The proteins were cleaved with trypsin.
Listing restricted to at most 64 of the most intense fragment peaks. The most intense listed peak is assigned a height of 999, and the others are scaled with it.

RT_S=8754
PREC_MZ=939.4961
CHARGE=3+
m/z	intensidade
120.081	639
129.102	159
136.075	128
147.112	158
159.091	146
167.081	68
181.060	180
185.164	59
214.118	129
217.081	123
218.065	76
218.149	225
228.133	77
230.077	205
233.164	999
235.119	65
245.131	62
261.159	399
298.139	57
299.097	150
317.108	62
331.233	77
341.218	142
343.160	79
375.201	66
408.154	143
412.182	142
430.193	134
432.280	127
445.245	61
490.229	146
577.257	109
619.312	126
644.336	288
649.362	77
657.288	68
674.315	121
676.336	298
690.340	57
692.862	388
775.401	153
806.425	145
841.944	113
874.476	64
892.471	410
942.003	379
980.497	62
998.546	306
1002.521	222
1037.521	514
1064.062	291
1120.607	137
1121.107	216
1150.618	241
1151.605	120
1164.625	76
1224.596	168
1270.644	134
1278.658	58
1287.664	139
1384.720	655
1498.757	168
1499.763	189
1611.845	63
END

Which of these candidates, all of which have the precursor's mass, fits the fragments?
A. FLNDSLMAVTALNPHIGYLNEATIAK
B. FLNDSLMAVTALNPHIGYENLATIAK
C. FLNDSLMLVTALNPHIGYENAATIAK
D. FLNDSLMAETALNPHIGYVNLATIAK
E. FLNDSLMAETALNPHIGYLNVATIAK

Option C. The b and y ion matches total 13 for A, 13 for B, 25 for C, 13 for D and 13 for E.

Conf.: 0.99
Peak labels:
ion	m/z
a2	233.16
y13	1384.72
imm(F)	120.08
y10	1037.52
y17++	892.47
b2	261.16
y13++	692.86
y18++	942.00
y19++	998.55
y20++	1064.06
y12++	644.34
y2	218.15
y21++ iso1	1121.11
int(ND)	230.08
y14 iso1	1499.76
y14	1498.76
y1-H2O	129.10
y1	147.11
int(NDS-H2O)	299.10
b4	490.23
y15++	806.43
y12	1287.66
y21++	1120.61
y12-NH3	1270.64
int(LNDS)	430.19
imm(Y)	136.08
y4	432.28
y16++	841.94
b5	577.26
int(LND)	343.16
y3	331.23
int(LN)	228.13
b3	375.20
int(PH)	235.12
y15	1611.85
y9	980.50
int(LM)	245.13
int(NDS)	317.11
int(SLML)	445.25
y24++	1278.66
b6	690.34